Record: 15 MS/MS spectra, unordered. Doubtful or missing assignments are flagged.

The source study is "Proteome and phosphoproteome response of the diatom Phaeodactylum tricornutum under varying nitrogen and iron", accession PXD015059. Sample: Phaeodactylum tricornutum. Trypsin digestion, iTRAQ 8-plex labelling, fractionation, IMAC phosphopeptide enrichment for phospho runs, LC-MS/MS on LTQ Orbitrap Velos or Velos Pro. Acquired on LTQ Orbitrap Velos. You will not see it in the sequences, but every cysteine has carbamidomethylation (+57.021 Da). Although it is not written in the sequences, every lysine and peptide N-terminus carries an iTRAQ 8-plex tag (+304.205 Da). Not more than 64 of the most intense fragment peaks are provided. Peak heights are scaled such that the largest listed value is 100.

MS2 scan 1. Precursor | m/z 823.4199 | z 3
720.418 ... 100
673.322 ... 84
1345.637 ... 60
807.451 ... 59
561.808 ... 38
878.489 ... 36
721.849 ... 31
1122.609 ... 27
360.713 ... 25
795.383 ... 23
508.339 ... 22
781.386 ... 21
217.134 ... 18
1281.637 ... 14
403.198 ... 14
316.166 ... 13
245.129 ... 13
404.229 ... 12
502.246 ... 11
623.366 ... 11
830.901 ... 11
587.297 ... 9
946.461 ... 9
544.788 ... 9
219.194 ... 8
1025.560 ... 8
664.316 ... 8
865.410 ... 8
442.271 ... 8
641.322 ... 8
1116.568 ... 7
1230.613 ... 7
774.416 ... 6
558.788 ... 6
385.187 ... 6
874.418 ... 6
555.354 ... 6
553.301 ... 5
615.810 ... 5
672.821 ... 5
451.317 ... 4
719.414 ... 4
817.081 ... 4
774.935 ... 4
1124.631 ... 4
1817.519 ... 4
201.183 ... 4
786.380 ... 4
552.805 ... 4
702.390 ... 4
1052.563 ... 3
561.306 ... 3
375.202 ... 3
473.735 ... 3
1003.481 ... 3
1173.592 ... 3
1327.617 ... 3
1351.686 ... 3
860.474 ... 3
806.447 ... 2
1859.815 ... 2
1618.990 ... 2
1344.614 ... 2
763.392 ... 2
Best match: HLM[Oxidation]EDGLGGDPFASPDGK at M+1 [confident]
Matched intensity: 88%
Neutral mass: 2467.238 Da (M+1 peak)
Fragment assignments:
mz,ion
217.134,int PF-CO
245.129,int PF
316.166,int PFA
360.713,y4 2+
403.198,int PFAS
404.229,y5 2+
442.271,b1
451.317,y1
473.735,b5 2+
502.246,b6 2+
508.339,y2
552.805,y8-H2O 2+
553.301,y8-NH3 2+
555.354,b2
558.788,b7 2+
561.808,y8 2+
587.297,b8 2+
615.810,b9 2+
623.366,y3
664.316,b10-H2O 2+
673.322,b10 2+
702.390,b3
720.418,y4
721.849,b11 2+
786.380,b12-H2O 2+
795.383,b12 2+
807.451,y5
817.081,precursor-H2O 3+
830.901,b13 2+
860.474,y6-H2O
865.410,b14-H2O 2+
874.418,b14 2+
878.489,y6
946.461,b5
1003.481,b6
1025.560,y7
1052.563,b7-CH4SO
1116.568,b7
1122.609,y8
1173.592,b8
1230.613,b9
1281.637,b10-CH4SO
1327.617,b10-H2O
1345.637,b10
1351.686,y11

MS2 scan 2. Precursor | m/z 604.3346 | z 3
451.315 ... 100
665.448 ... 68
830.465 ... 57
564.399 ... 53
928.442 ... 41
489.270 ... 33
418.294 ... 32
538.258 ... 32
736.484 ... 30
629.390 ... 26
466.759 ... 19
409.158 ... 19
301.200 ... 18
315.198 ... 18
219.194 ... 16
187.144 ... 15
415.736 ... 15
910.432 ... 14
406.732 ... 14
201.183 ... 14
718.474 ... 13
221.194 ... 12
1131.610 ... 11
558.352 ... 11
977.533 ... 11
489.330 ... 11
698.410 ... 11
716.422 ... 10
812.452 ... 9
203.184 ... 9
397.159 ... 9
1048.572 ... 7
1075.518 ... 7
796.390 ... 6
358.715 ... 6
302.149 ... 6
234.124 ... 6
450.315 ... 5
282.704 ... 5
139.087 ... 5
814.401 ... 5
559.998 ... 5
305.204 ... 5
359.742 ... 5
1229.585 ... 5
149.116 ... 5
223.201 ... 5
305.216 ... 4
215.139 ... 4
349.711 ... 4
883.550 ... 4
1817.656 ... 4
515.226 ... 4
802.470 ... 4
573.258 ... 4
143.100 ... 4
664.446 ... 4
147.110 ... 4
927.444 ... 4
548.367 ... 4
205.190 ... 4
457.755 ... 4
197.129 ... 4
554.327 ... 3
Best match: IAS[Phospho]ASNFATLK [confident]
Matched intensity: 61%
Neutral mass: 1809.982 Da
Fragment assignments:
mz,ion
187.144,int TL-CO
197.129,int TL-H2O
215.139,int TL
282.704,y2 2+
305.216,tag ion
359.742,y4-H2O 2+
418.294,b1
451.315,y1
489.330,b2
558.352,b3-H3PO4
564.399,y2
629.390,b4-H3PO4
665.448,y3
716.422,b5-H3PO4
718.474,y4-H2O
736.484,y4
796.390,b5-H2O
814.401,b5
830.465,b6-H3PO4
883.550,y5
910.432,b6-H2O
928.442,b6
977.533,b7-H3PO4
1048.572,b8-H3PO4
1075.518,b7
1229.585,b9-H2O

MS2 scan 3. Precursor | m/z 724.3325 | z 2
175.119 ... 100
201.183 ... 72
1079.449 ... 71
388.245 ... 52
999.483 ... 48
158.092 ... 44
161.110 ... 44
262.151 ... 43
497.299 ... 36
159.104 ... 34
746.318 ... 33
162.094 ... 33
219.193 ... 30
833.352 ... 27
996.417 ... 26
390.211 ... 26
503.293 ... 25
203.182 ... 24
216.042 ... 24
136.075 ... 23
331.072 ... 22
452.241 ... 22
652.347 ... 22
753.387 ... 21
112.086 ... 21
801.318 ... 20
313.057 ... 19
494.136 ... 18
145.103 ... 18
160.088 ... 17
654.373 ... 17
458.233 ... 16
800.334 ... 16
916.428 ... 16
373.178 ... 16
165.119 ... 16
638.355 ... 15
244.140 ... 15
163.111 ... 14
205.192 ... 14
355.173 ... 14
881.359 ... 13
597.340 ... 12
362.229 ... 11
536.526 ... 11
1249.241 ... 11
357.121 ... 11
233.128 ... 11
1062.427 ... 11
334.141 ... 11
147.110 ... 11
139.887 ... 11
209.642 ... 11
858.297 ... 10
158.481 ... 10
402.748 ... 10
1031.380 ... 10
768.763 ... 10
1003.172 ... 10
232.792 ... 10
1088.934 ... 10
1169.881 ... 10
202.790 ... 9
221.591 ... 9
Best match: M[Oxidation]YSY[Phospho]IQSR [leaning] / M[Oxidation]Y[Phospho]SYIQSR [doubtful]
Neutral mass: 1446.650 Da
Fragment assignments, taking the likeliest candidate:
mz,ion
112.086,Imm-R-NH3
136.075,Imm-Y
158.092,y1-NH3
175.119,y1
216.042,Imm-Y(ph)
244.140,y2-H2O
262.151,y2
373.178,y3-NH3
390.211,y3
494.136,int YSY[Phospho]
503.293,y4
746.318,y5
833.352,y6
996.417,y7

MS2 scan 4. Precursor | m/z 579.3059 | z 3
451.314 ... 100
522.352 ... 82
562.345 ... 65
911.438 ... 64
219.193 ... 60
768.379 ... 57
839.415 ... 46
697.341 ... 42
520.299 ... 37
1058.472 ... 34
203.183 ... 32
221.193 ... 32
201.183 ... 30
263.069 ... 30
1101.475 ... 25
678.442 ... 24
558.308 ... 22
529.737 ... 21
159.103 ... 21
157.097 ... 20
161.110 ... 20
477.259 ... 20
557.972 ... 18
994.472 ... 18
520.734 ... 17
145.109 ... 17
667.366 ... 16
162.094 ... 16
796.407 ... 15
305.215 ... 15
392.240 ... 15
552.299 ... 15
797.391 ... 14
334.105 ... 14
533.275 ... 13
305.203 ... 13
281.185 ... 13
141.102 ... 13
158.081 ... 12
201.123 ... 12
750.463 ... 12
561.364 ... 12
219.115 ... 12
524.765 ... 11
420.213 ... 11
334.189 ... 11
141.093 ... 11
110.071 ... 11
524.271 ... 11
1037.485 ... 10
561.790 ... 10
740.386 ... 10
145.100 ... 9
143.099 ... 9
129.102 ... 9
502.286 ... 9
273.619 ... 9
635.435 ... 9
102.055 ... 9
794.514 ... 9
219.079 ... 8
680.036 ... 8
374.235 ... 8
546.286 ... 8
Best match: GDYGAAM[Oxidation]DIAK [confident]
Matched intensity: 35%
Neutral mass: 1734.896 Da
Fragment assignments:
mz,ion
305.215,tag ion
334.105,int AM[Oxidation]D
451.314,y1
477.259,b2
522.352,y2
557.972,precursor-CH4SO 3+
558.308,precursor-CH4SO 3+ isotope
635.435,y3
697.341,b4
740.386,a5
750.463,y4
768.379,b5
839.415,b6
1037.485,b8-CH4SO
1101.475,b8

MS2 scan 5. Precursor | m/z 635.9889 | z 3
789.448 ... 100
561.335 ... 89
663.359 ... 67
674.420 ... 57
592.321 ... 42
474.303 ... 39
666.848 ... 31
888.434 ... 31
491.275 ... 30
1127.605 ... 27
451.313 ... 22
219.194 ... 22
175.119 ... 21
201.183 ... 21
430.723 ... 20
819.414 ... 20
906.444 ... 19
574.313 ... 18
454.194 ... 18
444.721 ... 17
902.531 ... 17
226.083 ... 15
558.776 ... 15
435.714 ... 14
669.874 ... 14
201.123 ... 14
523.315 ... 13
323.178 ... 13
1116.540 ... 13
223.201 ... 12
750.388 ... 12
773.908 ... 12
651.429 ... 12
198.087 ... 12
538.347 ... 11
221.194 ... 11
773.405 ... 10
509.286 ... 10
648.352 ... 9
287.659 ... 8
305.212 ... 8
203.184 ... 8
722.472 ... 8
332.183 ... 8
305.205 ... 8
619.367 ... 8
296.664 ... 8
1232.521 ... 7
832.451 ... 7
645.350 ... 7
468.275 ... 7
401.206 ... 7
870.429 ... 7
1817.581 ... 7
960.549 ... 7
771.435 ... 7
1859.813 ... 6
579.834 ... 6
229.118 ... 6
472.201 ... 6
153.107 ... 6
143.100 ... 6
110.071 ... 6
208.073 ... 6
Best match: GETASS[Phospho]SLDLSSLVR [tentative] / GETASSS[Phospho]LDLSSLVR [tentative]
Neutral mass: 1904.945 Da
Fragment assignments, taking the likeliest candidate:
mz,ion
175.119,y1
201.123,int SL
229.118,int LD
305.212,tag ion
474.303,y4
491.275,b2
561.335,y5
574.313,b3-H2O
592.321,b3
645.350,b4-H2O
663.359,b4
674.420,y6
750.388,b5
771.435,y7-H2O
789.448,y7
819.414,b6-H3PO4
902.531,y8
906.444,b7-H3PO4
1232.521,b9

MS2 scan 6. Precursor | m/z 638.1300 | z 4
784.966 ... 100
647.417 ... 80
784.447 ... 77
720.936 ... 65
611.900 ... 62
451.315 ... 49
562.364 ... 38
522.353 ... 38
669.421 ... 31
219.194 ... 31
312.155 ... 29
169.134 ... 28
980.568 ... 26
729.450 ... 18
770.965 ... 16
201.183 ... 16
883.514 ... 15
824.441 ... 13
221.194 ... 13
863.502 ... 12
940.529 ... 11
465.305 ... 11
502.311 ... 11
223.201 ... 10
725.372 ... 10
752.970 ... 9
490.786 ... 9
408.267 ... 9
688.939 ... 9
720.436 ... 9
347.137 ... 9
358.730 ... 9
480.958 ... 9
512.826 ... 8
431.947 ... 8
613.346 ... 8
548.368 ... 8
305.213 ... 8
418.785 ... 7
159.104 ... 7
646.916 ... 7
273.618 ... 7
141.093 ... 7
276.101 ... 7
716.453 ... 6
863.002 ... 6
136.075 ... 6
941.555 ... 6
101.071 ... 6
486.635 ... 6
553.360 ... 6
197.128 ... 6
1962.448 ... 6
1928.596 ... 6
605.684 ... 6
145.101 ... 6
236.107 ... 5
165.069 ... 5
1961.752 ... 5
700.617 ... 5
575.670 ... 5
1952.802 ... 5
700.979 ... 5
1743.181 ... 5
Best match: VKTSVVAM[Oxidation]QPVDFAK at M+1 [confident]
Matched intensity: 66%
Neutral mass: 2548.491 Da (M+1 peak)
Fragment assignments:
mz,ion
101.071,Imm-Q
169.134,int PV-CO
197.128,int PV
276.101,int M[Oxidation]Q
305.213,tag ion
312.155,int PVD
347.137,int AM[Oxidation]Q
418.785,b2 2+
451.315,y1
490.786,y6 2+
512.826,b4 2+
522.353,y2
553.360,b5-H2O 2+
562.364,b5 2+
611.900,b6 2+
647.417,b7 2+
669.421,y3
720.936,b8 2+
784.447,y4
784.966,b9 2+
883.514,y5
940.529,b12 2+
980.568,y6

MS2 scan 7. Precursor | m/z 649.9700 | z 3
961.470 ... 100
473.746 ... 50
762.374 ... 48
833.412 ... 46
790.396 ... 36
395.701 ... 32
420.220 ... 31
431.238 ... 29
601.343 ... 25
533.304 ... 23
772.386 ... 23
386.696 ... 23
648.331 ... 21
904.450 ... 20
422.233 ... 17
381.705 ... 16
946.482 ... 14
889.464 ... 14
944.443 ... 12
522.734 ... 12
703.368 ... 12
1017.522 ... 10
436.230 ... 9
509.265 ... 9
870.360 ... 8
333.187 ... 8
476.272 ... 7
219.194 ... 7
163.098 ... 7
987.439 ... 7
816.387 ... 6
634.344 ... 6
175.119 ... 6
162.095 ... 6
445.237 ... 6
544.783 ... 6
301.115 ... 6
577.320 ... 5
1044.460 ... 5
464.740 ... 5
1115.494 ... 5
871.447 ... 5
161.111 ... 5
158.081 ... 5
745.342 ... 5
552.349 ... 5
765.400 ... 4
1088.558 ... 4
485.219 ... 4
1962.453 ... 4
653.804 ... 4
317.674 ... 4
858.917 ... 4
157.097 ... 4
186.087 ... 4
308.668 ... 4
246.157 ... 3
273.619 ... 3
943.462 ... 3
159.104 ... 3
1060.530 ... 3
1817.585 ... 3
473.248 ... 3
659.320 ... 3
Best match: GNTGS[Phospho]SVGAANDLSSAR [leaning] / GNTGSS[Phospho]VGAANDLSSAR [doubtful]
Neutral mass: 1946.888 Da
Fragment assignments, taking the likeliest candidate:
mz,ion
157.097,int VG
175.119,y1
186.087,int AN
246.157,y2
301.115,int AND
333.187,y3
420.220,y4
476.272,b2
533.304,y5
577.320,b3
634.344,b4
648.331,y6
703.368,b5-H3PO4
745.342,y7-NH3
762.374,y7
790.396,b6-H3PO4
816.387,y8-NH3
833.412,y8
870.360,b6-H2O
889.464,b7-H3PO4
904.450,y9
943.462,y10-H2O
944.443,y10-NH3
946.482,b8-H3PO4
961.470,y10
987.439,b7
1017.522,b9-H3PO4
1044.460,b8
1060.530,y11
1088.558,b10-H3PO4
1115.494,b9

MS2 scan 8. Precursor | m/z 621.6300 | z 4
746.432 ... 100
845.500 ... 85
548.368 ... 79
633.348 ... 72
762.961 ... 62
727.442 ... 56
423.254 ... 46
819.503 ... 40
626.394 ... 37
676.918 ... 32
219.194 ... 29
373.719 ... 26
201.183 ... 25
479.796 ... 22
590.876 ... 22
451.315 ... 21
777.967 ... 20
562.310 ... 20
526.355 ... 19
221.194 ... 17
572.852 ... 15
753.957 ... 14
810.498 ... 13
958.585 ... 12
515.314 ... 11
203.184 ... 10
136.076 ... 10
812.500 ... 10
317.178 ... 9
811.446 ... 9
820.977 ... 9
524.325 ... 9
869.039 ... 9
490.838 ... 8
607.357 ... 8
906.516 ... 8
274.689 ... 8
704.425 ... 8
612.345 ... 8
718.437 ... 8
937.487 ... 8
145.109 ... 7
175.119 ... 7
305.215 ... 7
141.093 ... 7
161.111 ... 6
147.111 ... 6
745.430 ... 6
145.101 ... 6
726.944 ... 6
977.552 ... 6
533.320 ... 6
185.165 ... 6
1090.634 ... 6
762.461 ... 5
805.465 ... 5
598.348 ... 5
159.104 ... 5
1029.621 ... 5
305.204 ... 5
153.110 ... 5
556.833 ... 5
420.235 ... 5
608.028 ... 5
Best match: DAAALVIATTAEAKPK at M+1 [confident]
Matched intensity: 64%
Neutral mass: 2482.491 Da (M+1 peak)
Fragment assignments:
mz,ion
274.689,y2 2+
305.215,tag ion
420.235,b1
451.315,y1
490.838,y3 2+
526.355,y4 2+
548.368,y2
562.310,b3
590.876,y5 2+
626.394,y6 2+
633.348,b4
676.918,y7 2+
704.425,int AEAK
718.437,y8-H2O 2+
727.442,y8 2+
746.432,b5
753.957,y9-H2O 2+
762.961,y9 2+
810.498,y10-H2O 2+
819.503,y10 2+
845.500,b6
869.039,y11 2+
958.585,b7
1029.621,b8

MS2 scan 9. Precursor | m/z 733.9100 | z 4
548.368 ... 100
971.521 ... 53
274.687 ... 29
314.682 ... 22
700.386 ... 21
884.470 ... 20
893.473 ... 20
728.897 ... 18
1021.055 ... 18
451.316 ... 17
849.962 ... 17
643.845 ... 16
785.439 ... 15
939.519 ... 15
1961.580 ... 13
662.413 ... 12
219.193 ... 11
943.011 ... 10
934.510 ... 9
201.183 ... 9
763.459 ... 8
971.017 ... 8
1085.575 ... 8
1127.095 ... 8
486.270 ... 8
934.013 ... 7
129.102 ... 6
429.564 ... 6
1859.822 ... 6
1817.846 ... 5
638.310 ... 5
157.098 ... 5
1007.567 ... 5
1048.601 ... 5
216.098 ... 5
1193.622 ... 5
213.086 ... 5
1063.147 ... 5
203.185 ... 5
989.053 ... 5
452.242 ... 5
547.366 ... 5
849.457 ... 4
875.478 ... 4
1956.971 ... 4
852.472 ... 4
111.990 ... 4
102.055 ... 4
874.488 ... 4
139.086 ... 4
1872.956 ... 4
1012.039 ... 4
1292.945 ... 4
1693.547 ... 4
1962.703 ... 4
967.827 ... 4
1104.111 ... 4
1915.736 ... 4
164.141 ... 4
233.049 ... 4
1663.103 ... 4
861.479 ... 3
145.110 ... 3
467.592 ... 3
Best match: M[Oxidation]ADTDKLGLESVGVETNPK [confident]
Matched intensity: 68%
Neutral mass: 2931.611 Da
Fragment assignments:
mz,ion
102.055,Imm-E
129.102,int VG-CO
157.098,int VG
216.098,int TN
274.687,y2 2+
451.316,y1
452.242,b1
548.368,y2
638.310,b3
643.845,b6 2+
662.413,y3
700.386,b7 2+
728.897,b8 2+
763.459,y4
785.439,b9 2+
849.962,b10 2+
874.488,y5-H2O
875.478,y5-NH3
884.470,b11-H2O 2+
893.473,b11 2+
934.013,b12-H2O 2+
934.510,b12-H2O 2+ isotope
943.011,b12 2+
971.521,b13 2+
1021.055,b14 2+
1085.575,b15 2+
1127.095,b16-H2O 2+

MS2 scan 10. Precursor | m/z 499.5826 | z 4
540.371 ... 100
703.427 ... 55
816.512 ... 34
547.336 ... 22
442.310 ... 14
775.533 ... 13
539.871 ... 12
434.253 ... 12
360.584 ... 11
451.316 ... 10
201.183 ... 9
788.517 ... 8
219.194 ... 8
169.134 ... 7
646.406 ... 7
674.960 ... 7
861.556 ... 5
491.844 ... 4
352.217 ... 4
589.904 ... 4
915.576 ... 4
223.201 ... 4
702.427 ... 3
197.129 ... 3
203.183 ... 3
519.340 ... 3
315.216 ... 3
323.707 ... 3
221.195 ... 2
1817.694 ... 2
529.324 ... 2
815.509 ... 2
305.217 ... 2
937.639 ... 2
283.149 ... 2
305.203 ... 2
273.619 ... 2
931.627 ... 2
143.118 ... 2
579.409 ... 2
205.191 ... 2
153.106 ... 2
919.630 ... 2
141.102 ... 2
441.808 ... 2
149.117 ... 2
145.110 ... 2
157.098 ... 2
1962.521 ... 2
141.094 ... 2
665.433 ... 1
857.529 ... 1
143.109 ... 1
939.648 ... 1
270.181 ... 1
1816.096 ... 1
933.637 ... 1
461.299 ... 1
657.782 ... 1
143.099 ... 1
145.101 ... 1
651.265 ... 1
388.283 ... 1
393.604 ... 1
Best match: ELVGLVPVKK at M+1 [confident]
Matched intensity: 73%
Neutral mass: 1994.301 Da (M+1 peak)
Fragment assignments:
mz,ion
157.098,int VG
169.134,int VP-CO
197.129,int VP
270.181,int LVG
305.217,tag ion
360.584,y4 3+
393.604,y5 3+
434.253,b1
442.310,y2 2+
451.316,y1
491.844,y3 2+
519.340,a2
529.324,b2-H2O
540.371,y4 2+
547.336,b2
589.904,y5 2+
646.406,b3
665.433,precursor 3+
674.960,y7 2+
703.427,b4
788.517,a5
816.512,b5
915.576,b6

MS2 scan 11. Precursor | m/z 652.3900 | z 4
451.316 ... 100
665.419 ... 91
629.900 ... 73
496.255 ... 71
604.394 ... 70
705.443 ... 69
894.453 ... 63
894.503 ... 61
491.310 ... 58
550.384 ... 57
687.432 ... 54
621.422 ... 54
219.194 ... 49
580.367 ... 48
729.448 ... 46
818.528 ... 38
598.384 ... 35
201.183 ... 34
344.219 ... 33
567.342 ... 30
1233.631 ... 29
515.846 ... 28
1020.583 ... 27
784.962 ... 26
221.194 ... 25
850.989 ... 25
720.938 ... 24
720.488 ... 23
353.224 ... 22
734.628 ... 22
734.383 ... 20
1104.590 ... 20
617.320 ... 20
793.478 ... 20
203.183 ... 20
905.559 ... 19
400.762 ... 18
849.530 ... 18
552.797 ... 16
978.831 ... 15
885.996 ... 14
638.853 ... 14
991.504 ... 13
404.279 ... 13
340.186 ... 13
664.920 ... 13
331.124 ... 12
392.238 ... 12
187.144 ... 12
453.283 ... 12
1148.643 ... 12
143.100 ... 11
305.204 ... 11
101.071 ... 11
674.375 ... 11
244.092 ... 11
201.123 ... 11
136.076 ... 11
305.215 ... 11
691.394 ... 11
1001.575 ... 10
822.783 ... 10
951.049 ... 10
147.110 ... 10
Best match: SVITLSDQEAVEKFK [confident]
Matched intensity: 45%
Neutral mass: 2605.531 Da
Fragment assignments:
mz,ion
101.071,Imm-Q
201.123,int LS
244.092,int DQ
305.215,tag ion
331.124,int SDQ
451.316,y1
491.310,b2
515.846,y3 2+
580.367,y4 2+
598.384,y2
604.394,b3
629.900,y5 2+
665.419,y6 2+
687.432,b4-H2O
705.443,b4
720.938,y7-H2O 2+
784.962,y8-H2O 2+
818.528,b5
885.996,y10-H2O 2+
905.559,b6
1020.583,b7
1148.643,b8

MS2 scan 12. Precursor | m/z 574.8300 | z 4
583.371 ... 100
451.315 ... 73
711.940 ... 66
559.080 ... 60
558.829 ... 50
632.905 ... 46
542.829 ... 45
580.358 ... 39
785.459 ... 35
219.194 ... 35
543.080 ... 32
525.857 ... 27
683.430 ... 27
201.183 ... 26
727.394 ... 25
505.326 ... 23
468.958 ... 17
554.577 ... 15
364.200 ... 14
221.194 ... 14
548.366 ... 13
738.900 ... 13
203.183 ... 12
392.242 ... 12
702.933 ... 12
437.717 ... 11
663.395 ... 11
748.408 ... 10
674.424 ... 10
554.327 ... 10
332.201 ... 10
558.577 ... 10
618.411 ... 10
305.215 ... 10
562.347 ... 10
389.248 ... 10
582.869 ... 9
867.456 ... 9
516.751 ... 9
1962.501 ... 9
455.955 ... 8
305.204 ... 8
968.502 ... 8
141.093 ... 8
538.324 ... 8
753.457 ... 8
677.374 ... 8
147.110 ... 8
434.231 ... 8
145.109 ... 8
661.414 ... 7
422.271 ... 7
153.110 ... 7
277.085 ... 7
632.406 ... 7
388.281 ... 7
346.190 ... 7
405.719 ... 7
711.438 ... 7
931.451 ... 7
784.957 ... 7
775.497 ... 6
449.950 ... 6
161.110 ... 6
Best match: SILKDVTGM[Oxidation]M[Oxidation]EK [confident]
Matched intensity: 64%
Neutral mass: 2295.291 Da
Fragment assignments:
mz,ion
277.085,int M[Oxidation]E
305.215,tag ion
332.201,y3-CH4SO 2+
364.200,y3 2+
392.242,b1
405.719,y4-CH4SO 2+
437.717,y4 2+
451.315,y1
505.326,b2
516.751,y6 2+
525.857,b4 2+
558.829,precursor-CH4SO 4+
559.080,precursor-CH4SO 4+ isotope
562.347,y2-H2O
580.358,y2
583.371,b5 2+
618.411,b3
632.905,b6 2+
661.414,int LKD
663.395,y3-CH4SO
674.424,b7-H2O 2+
683.430,b7 2+
702.933,b8-H2O 2+
711.940,b8 2+
727.394,y3
785.459,b9 2+
867.456,y5-CH4SO
931.451,y5
968.502,y6-CH4SO

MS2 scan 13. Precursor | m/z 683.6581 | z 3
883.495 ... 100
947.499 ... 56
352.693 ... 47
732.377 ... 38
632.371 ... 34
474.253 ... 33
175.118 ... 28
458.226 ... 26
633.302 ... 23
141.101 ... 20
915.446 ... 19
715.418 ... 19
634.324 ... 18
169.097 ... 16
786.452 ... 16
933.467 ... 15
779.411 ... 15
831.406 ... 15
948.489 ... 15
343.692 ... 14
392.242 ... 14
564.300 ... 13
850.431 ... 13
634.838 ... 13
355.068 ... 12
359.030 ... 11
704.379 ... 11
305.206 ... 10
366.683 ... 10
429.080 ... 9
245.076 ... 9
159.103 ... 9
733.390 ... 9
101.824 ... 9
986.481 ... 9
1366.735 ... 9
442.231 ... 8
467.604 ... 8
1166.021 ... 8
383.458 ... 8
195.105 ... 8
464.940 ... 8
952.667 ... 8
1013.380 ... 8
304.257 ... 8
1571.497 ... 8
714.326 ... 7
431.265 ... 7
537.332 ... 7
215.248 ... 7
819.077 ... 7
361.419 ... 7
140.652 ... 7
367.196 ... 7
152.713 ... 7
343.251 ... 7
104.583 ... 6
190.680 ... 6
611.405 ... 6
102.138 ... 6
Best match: SGDS[Phospho]VNSAPAM[Oxidation]SSALVR [fairly confident] / SGDSVNS[Phospho]APAM[Oxidation]SSALVR [doubtful]
Matched intensity: 49%
Neutral mass: 2047.952 Da
Fragment assignments, taking the likeliest candidate:
mz,ion
175.118,y1
392.242,b1
431.265,b2-H2O
474.253,y9 2+
564.300,b3
632.371,y6
633.302,b4-H3PO4
715.418,y7-CH4SO
732.377,b5-H3PO4
733.390,b5-H3PO4 isotope
779.411,y7
786.452,y8-CH4SO
850.431,y8
883.495,y9-CH4SO
933.467,b7-H3PO4
947.499,y9
948.489,y9 isotope

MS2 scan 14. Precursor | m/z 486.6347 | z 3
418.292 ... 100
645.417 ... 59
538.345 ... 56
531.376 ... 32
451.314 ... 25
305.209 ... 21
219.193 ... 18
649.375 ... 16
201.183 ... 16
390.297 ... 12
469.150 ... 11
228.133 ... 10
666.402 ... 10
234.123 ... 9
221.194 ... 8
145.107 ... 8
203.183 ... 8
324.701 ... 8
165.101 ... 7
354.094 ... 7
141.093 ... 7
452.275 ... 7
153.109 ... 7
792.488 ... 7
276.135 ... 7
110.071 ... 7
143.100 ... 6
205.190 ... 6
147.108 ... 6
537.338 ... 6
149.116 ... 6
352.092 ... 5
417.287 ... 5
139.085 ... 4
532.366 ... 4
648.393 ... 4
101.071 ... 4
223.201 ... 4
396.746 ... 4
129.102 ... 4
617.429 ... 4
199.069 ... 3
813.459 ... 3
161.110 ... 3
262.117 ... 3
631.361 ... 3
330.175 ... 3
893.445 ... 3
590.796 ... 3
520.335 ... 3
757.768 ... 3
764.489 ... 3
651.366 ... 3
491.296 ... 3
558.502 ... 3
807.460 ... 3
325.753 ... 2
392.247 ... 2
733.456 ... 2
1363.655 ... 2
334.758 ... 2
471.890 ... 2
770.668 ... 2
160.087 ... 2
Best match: IINFQSK [confident]
Matched intensity: 64%
Neutral mass: 1456.882 Da
Fragment assignments:
mz,ion
101.071,Imm-Q
228.133,int IN
234.123,int NF-CO
262.117,int NF
276.135,int FQ
305.209,tag ion
324.701,y3-H2O 2+
390.297,a1
418.292,b1
451.314,y1
520.335,y2-H2O
531.376,b2
538.345,y2
617.429,a3
645.417,b3
648.393,y3-H2O
649.375,y3-NH3
666.402,y3
764.489,a4
792.488,b4

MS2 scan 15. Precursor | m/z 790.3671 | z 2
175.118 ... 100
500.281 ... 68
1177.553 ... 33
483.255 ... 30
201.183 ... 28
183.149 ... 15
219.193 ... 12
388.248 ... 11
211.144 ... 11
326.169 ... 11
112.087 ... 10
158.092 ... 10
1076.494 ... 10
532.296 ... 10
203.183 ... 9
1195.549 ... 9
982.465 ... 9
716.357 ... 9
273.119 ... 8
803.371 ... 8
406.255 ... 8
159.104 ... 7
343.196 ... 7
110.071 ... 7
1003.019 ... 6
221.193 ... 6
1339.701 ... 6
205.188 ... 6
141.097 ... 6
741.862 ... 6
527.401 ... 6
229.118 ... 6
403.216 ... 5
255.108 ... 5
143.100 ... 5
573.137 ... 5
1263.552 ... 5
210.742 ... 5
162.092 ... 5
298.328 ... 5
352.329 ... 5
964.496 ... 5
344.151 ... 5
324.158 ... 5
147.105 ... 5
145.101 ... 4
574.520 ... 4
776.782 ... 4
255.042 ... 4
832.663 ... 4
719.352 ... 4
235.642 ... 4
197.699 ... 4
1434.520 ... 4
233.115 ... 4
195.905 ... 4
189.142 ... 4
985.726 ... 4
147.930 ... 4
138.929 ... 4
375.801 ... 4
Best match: TGS[Phospho]FSSEPLDR [fairly confident] / TGSFS[Phospho]SEPLDR [doubtful]
Matched intensity: 58%
Neutral mass: 1578.720 Da
Fragment assignments, taking the likeliest candidate:
mz,ion
112.087,Imm-R-NH3
158.092,y1-NH3
175.118,y1
183.149,int PL-CO
211.144,int PL
229.118,int LD
273.119,y2-NH3
326.169,int PLD
403.216,y3
406.255,b1
483.255,y4-NH3
500.281,y4
532.296,b3-H3PO4
716.357,y6
803.371,y7
982.465,b7-H3PO4
1076.494,y10-H3PO4
1177.553,b8